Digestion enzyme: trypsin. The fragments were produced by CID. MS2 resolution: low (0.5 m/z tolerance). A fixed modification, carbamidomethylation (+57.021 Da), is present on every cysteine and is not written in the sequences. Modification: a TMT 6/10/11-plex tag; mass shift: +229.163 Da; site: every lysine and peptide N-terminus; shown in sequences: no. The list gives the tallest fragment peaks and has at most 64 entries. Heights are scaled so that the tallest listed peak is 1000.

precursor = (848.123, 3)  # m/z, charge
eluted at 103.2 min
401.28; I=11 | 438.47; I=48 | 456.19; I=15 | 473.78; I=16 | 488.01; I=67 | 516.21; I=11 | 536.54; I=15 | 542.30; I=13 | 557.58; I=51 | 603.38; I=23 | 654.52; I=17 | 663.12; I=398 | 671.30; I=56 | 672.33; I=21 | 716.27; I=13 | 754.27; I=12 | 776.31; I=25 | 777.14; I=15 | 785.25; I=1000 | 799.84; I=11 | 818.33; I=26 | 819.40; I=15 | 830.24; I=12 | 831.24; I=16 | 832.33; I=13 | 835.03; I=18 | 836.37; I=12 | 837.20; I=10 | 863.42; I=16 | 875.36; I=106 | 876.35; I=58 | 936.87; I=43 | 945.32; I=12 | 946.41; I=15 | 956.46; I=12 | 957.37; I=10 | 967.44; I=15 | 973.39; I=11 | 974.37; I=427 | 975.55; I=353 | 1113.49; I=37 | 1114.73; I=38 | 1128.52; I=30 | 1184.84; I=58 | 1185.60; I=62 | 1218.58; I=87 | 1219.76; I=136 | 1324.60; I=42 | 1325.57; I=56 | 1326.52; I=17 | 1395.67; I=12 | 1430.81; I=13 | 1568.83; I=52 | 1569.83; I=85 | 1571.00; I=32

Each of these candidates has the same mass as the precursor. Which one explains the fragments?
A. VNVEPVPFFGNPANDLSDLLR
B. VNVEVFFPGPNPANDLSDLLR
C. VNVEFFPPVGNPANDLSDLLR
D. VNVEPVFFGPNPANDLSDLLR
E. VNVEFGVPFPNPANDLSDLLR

Candidate E.

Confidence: 0.99
Peak labels:
603.38: y_5
1113.49: y_10
1324.60: y_12
663.12: y_12 2+
1568.83: y_14
785.25: y_14 2+
936.87: y_17 2+
542.30: b_3
671.30: b_4
818.33: b_5
875.36: b_6
974.37: b_7
1218.58: b_9
1128.52: b_19 2+
1569.83: a_13
672.33: b_4 isotope
819.40: b_5 isotope
876.35: b_6 isotope